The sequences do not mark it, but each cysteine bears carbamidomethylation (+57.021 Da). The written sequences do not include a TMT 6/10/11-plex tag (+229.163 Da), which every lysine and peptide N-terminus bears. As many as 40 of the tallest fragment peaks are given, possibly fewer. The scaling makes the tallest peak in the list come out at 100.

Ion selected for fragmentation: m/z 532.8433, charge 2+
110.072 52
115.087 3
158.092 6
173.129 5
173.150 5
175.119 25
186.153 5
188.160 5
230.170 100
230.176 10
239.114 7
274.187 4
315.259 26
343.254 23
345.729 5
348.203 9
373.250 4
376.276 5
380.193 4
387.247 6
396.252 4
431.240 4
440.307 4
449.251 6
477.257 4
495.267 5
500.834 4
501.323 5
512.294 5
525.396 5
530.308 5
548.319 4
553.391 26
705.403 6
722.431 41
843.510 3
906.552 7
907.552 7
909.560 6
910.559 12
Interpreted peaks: imm(H) = 110.072 | y1-17 = 158.092 | y1 = 175.119 | intact tag = 230.170 | int. HT = 239.114 | y2 = 274.187 | a1 = 315.259 | b1 = 343.254 | b4^2+ = 345.729 | int. PLH = 348.203 | b5-18^2+ = 387.247 | b5^2+ = 396.252 | b2 = 440.307 | int. PLHT = 449.251 | y4-17 = 495.267 | y4 = 512.294 | a3 = 525.396 | int. PLHTV = 548.319 | b3 = 553.391 | y6-17 = 705.403 | y6 = 722.431
Matches:
1) IPLHTVR: 99%
Modifications: only the fixed ones
Precursor error: +1.4 ppm
Cleavages seen: 6 of 6
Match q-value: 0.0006
Measured neutral mass: 1063.672 Da

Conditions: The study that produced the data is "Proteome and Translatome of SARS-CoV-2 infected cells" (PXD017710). Taxonomy: Homo sapiens. The sample: run type: fraction series; material: cells; fraction: 7. Proteins were subjected to digestion with trypsin. Instrument: Q Exactive HF, HCD.